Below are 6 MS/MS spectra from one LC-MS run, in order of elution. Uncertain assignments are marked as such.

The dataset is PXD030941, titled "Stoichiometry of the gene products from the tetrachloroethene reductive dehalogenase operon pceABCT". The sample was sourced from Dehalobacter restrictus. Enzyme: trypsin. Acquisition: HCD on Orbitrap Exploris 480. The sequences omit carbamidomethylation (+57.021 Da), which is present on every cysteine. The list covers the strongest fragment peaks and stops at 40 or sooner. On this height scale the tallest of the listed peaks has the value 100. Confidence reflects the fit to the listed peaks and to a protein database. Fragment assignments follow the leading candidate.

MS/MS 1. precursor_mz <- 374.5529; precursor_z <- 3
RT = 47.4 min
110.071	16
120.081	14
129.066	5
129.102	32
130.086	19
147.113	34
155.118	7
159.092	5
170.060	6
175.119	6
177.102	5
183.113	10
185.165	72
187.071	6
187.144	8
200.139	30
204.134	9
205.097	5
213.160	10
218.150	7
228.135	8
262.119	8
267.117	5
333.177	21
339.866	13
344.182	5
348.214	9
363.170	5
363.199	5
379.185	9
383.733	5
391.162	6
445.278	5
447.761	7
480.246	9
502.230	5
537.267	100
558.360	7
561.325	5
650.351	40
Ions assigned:
m/z 147.11: y(1)
m/z 218.15: y(2)
m/z 445.28: y(4)
m/z 558.36: y(5)
m/z 348.21: y(6)^2+
m/z 383.73: y(7)^2+
m/z 447.76: y(9)^2+
m/z 228.14: b(2)
m/z 129.10: y(1)-18
m/z 130.09: y(1)-17
m/z 200.14: a(2)
m/z 561.33: p^2+
m/z 110.07: imm(H)
ID: NLGAAHLNLAK - confident
Mods: none | Monoisotopic mass: 1120.6353 Da

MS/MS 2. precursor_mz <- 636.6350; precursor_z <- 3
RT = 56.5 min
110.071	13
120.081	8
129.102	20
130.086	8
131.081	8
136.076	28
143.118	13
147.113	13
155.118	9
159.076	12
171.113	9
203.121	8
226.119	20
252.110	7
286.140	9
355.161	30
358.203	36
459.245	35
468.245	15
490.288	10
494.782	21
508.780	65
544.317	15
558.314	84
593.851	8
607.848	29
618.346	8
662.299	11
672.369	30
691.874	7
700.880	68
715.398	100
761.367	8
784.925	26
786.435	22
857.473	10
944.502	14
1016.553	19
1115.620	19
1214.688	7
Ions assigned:
m/z 147.11: y(1)
m/z 662.30: y(6)
m/z 761.37: y(7)
m/z 129.10: y(1)-18
m/z 130.09: y(1)-17
m/z 203.12: a(2)
m/z 110.07: imm(H)
m/z 136.08: imm(Y)
ID: VMQDHILYM[Oxidation]VAEEEGK - possible; else VM[Oxidation]QDHILYMVAEEEGK - unlikely
The site of the modification is ambiguous.

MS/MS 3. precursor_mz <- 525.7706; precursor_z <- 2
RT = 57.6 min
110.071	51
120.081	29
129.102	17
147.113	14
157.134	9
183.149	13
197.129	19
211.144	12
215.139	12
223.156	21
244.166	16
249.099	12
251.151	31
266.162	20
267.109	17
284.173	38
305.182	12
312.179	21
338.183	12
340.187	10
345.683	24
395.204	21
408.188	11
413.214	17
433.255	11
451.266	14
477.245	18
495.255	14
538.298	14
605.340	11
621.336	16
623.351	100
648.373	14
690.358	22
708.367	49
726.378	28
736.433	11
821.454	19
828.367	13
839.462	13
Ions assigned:
m/z 147.11: y(1)
m/z 305.18: y(3)
m/z 648.37: y(6)
m/z 129.10: y(1)-18
ID: GDMVMVITGK - probable
Mods: none | Monoisotopic mass: 1049.5249 Da
Looks chimeric with: HISISTSLIPIEHK (3+, m/z 525.63): b(2) 251.15, y(2) 284.17, b(3) 338.18, y(3) 413.21, b(4) 451.27, b(5) 538.30, y(5) 623.35, b(7) 726.38, y(6) 736.43, b(8) 839.46

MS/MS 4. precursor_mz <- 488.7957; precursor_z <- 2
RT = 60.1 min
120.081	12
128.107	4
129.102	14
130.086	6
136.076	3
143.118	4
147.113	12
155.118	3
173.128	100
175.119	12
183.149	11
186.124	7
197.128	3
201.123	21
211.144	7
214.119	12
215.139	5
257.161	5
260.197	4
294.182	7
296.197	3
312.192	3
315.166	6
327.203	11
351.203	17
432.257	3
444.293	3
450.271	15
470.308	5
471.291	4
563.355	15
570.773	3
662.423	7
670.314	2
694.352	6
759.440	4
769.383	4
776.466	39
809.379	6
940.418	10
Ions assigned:
m/z 147.11: y(1)
m/z 294.18: y(2)
m/z 351.20: y(3)
m/z 450.27: y(4)
m/z 563.36: y(5)
m/z 662.42: y(6)
m/z 776.47: y(7)
m/z 201.12: b(2)
m/z 315.17: b(3)
m/z 129.10: y(1)-18
m/z 130.09: y(1)-17
m/z 759.44: y(7)-17
m/z 173.13: a(2)
m/z 186.12: VN-28 internal
m/z 214.12: VN internal
m/z 327.20: NVL internal
m/z 120.08: imm(F)
ID: TVNVLVGFK - confident
Mods: none | Monoisotopic mass: 975.5753 Da

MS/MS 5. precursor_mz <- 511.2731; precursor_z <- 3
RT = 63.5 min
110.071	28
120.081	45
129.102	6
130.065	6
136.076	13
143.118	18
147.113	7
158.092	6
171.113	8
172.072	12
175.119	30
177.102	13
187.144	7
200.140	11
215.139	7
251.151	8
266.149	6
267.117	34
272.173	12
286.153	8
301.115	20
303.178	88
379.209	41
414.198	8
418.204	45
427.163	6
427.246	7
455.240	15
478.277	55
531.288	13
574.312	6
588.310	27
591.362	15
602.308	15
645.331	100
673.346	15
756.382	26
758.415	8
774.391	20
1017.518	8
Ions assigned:
m/z 175.12: y(1)
m/z 303.18: y(2)
m/z 418.20: y(3)
m/z 531.29: y(4)
m/z 266.15: y(4)^2+
m/z 588.31: y(5)
m/z 645.33: y(6)
m/z 758.42: y(7)
m/z 455.24: b(4)
m/z 602.31: b(5)
m/z 673.35: b(6)
m/z 774.39: b(7)
m/z 158.09: y(1)-17
m/z 286.15: y(2)-17
m/z 756.38: b(7)-18
m/z 177.10: a(2)
m/z 427.25: a(4)
m/z 574.31: a(5)
m/z 143.12: LG-28 internal
m/z 171.11: LG internal
m/z 187.14: TL-28 internal
m/z 215.14: TL internal
m/z 251.15: LH internal
m/z 414.20: GIDQ internal
m/z 110.07: imm(H)
m/z 120.08: imm(F)
ID: GFLHFATLGGIDQR - confident
Mods: none | Monoisotopic mass: 1530.7943 Da

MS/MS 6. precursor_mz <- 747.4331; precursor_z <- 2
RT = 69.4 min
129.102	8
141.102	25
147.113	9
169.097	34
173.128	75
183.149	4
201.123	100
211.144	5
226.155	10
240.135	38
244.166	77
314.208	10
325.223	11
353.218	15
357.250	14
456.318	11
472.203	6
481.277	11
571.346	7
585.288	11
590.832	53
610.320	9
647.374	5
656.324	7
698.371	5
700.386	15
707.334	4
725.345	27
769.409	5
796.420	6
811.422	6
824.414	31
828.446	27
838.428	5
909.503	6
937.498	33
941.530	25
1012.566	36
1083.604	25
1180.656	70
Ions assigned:
m/z 147.11: y(1)
m/z 244.17: y(2)
m/z 357.25: y(3)
m/z 456.32: y(4)
m/z 571.35: y(5)
m/z 700.39: y(6)
m/z 828.45: y(7)
m/z 941.53: y(8)
m/z 1012.57: y(9)
m/z 1083.60: y(10)
m/z 1180.66: y(11)
m/z 590.83: y(11)^2+
m/z 647.37: y(12)^2+
m/z 201.12: b(2)
m/z 314.21: b(3)
m/z 129.10: y(1)-18
m/z 226.16: y(2)-18
m/z 811.42: y(7)-17
m/z 173.13: a(2)
m/z 141.10: PA-28 internal
m/z 169.10: PA internal
m/z 183.15: LP-28 internal
m/z 211.14: LP internal
m/z 240.14: PAA internal
m/z 353.22: LPAA internal
m/z 472.20: QEDV internal
m/z 481.28: PAALQ internal
m/z 610.32: PAALQE internal
ID: SLLPAALQEDVLPK - confident
Mods: none | Monoisotopic mass: 1492.8501 Da